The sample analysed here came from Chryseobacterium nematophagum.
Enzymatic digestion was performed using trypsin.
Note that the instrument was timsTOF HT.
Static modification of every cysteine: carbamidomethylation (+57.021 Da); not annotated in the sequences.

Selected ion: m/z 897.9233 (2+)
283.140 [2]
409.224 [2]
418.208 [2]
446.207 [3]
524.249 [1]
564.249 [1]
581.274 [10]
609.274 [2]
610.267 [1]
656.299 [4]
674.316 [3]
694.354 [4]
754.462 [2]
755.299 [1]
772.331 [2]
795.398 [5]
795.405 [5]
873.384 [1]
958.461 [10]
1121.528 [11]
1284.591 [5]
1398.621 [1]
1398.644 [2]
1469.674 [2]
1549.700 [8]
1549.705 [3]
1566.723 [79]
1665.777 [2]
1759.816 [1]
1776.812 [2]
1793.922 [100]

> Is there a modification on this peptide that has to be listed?
No, nothing to report.

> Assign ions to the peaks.
409.224: y3, 524.249: y4, 581.274: y5, 694.354: y6, 795.398: y7, 958.461: y8, 1121.528: y9, 1284.591: y10, 1398.621: y11, 1469.674: y12, 1566.723: y13, 1665.777: y14, 674.316: b6, 564.249: y5-NH3, 1549.700: y13-NH3, 656.299: b6-H2O, 283.140: PAN internal, 446.207: PANY internal, 772.331: PANYYY internal

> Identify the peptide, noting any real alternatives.
EVPANYYYTLGDAYR [high, 99%]

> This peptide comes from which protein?
Tetratricopeptide repeat protein (D1631_17585, A0A3M7TKP4), residues 166 to 180 (other genes whose proteins hold it: 1).

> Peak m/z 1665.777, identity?
m/z 1665.777 corresponds to y14, i.e. the last 14 residues (VPANYYYTLGDAYR), charge 1+.